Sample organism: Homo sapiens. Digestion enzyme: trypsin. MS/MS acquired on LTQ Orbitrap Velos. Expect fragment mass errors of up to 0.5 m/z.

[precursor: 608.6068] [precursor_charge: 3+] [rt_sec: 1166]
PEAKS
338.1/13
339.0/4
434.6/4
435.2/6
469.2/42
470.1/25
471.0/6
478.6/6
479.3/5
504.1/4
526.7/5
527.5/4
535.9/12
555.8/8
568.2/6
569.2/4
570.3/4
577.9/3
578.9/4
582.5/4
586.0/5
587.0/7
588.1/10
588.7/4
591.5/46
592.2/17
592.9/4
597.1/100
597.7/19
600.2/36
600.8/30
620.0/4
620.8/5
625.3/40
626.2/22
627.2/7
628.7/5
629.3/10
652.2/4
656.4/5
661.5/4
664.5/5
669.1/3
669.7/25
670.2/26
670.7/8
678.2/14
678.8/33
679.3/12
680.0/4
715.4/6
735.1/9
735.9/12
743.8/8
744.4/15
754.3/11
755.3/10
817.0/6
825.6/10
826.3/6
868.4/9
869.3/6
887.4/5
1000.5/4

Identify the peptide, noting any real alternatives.
AAHEEICTTNEGVMYR [firm]

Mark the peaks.
338.1 (y2); 469.2 (y3); 568.2 (y4); 625.3 (y5); 868.4 (y7); 434.6 (y7 2+); 478.6 (b9 2+); 600.2 (b11 2+); 629.3 (b12 2+); 678.8 (b13 2+); 743.8 (b14 2+); 825.6 (b15 2+); 591.5 (b11-H2O 2+); 535.9 (y9 2+ or b10 2+); 669.7 (b13-NH3 2+ or b13-H2O 2+); 754.3 (y6 or b7); 869.3 (y7 13C)

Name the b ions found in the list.
b9, b11, b12, b13, b14 and b15.

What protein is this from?
Fibronectin (FN1, P02751), residues 464 to 479.

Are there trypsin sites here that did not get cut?
Count: 0.